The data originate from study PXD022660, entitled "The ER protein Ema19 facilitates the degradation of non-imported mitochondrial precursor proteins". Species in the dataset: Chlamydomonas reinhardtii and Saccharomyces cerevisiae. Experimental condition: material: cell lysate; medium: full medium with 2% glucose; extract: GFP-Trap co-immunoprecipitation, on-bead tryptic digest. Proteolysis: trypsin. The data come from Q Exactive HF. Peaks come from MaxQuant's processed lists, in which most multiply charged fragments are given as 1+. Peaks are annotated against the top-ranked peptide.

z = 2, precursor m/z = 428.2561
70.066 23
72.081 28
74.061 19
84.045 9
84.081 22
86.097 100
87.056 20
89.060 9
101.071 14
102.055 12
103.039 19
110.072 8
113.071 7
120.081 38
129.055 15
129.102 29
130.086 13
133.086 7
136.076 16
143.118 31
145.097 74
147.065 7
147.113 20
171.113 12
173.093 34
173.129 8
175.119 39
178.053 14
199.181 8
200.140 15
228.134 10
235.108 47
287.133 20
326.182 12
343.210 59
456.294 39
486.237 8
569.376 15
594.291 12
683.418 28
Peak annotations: 70.066 is Imm-P | 74.061 is a1 | 86.097 is Imm-L/I | 87.056 is Imm-N | 145.097 is a2 | 173.093 is b2 | 175.119 is y1 | 200.140 is int NL-CO | 228.134 is int NL | 287.133 is b3 | 326.182 is y3-NH3 | 343.210 is y3 | 456.294 is y4 | 569.376 is y5 | 683.418 is y6
Proposed peptide: TANLLPAR
Confidence in the match: almost certain
Molecular formula: C37H66N12O11
Mass error: +0.3 ppm
Bonds covered: 5 of 7
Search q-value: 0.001
Observed mass: 854.498 Da
Order not shown by the fragments: T1-A2, P6-A7